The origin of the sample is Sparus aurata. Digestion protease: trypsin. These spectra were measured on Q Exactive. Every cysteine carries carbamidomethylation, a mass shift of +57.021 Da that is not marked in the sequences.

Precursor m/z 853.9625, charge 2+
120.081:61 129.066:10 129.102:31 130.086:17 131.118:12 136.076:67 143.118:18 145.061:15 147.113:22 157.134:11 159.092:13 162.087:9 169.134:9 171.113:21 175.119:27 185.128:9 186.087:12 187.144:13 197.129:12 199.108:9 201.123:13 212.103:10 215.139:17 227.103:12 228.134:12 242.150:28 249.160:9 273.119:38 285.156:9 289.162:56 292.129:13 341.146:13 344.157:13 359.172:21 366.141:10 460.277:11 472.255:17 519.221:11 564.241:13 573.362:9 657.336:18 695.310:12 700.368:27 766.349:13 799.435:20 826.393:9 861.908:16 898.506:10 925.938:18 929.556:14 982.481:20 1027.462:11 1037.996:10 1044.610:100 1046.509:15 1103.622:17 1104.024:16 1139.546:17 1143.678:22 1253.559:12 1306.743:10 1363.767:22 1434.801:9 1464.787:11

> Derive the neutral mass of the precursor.
With 1.00728 as the proton mass, (m/z − 1.00728) × 2 = 1705.910 Da.

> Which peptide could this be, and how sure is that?
1) SGQAGYVPFNILDVVK, 0.99

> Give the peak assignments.
- Imm-F, 120.08
- y1-H2O, 129.10
- y1-NH3, 130.09
- Imm-Y, 136.08
- b2, 145.06
- y1, 147.11
- b3, 273.12
- int. AGY, 292.13
- b4, 344.16
- int. PFN, 359.17
- y4, 460.28
- int. PFNI, 472.26
- b6, 564.24
- y5, 573.36
- int. PFNILD, 700.37
- y9, 1044.61
- y10, 1143.68
- y11, 1306.74
- y12, 1363.77
- y13, 1434.80